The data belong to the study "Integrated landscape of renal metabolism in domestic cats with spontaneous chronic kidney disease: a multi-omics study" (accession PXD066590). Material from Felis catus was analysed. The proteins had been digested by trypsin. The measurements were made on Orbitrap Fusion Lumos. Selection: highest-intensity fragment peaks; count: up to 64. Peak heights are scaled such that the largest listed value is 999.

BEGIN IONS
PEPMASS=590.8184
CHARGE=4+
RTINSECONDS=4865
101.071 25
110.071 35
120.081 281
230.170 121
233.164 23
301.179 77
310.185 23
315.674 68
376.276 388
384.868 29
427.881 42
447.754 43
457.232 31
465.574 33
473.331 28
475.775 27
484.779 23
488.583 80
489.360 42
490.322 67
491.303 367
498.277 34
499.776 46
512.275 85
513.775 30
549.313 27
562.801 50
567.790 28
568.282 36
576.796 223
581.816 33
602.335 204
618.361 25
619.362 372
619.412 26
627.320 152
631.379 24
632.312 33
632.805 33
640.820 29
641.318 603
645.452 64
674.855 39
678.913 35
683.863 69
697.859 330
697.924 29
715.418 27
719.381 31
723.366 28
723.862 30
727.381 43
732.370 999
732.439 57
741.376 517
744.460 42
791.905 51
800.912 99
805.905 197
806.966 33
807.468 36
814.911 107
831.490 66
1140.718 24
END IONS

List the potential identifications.
[TMT6plex]-LREEHEEELSFLQDK[TMT6plex] (prob. 99%)

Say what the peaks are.
mz,ion
101.071,imm. Q
110.071,imm. H
120.081,imm. F
230.170,whole tag
301.179,y(3)-H2O 2+
310.185,y(3) 2+
376.276,y(1)
384.868,b(7) 3+
427.881,b(8) 3+
447.754,b(5) 2+
465.574,b(9) 3+
491.303,y(2)
512.275,b(6) 2+
567.790,b(7)-H2O 2+
568.282,b(7)-NH3 2+
576.796,b(7) 2+
602.335,y(3)-NH3
619.362,y(3)
632.312,b(8)-H2O 2+
632.805,b(8)-NH3 2+
641.318,b(8) 2+
697.859,b(9) 2+
715.418,y(4)-NH3
732.370,b(10)-H2O 2+
732.439,y(4)
741.376,b(10) 2+
805.905,b(11)-H2O 2+
814.911,b(11) 2+

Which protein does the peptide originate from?
Periplakin (PPL, A0ABI7WEE3), residues 1096 to 1110.

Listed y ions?
y1, y2, y3 and y4.

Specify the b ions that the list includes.
b5, b6, b7, b8, b9, b10 and b11.

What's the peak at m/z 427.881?
m/z 427.881 is due to b(8) 3+, that is, the first 8 residues (LREEHEEE), charge 3+.